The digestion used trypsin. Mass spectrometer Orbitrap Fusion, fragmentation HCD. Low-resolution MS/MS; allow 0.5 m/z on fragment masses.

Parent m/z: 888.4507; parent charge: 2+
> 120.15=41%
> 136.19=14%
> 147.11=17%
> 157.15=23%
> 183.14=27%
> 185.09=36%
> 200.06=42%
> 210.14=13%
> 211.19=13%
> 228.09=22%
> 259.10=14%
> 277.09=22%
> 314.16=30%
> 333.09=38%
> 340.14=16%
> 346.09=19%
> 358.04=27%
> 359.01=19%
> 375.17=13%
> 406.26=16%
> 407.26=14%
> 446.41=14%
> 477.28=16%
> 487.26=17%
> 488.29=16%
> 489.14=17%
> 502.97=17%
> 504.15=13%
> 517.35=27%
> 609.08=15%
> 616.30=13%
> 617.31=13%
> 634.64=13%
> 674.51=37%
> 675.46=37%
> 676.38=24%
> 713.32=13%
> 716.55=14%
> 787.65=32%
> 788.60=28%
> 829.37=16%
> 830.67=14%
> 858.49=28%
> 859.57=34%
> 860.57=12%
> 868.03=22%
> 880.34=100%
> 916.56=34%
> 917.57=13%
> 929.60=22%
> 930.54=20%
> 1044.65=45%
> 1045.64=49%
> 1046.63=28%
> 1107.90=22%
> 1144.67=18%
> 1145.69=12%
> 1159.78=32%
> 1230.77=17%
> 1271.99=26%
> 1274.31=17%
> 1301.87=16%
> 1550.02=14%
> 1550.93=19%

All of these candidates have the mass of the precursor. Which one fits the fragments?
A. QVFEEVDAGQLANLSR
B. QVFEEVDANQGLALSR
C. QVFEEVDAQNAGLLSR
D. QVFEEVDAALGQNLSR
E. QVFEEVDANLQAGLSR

Option: D; peptide: QVFEEVDAALGQNLSR.

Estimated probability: 99%
Marked peaks:
m/z 120.15: Imm-F
m/z 157.15: y1-18
m/z 200.06: a2
m/z 210.14: b2-18
m/z 211.19: b2-17
m/z 228.09: b2
m/z 375.17: b3 or y3
m/z 487.26: b4-17
m/z 489.14: y4
m/z 616.30: b5-17
m/z 617.31: y5
m/z 674.51: y6
m/z 787.65: y7
m/z 829.37: b7-18
m/z 858.49: y8
m/z 929.60: y9
m/z 1044.65: y10
m/z 1159.78: b11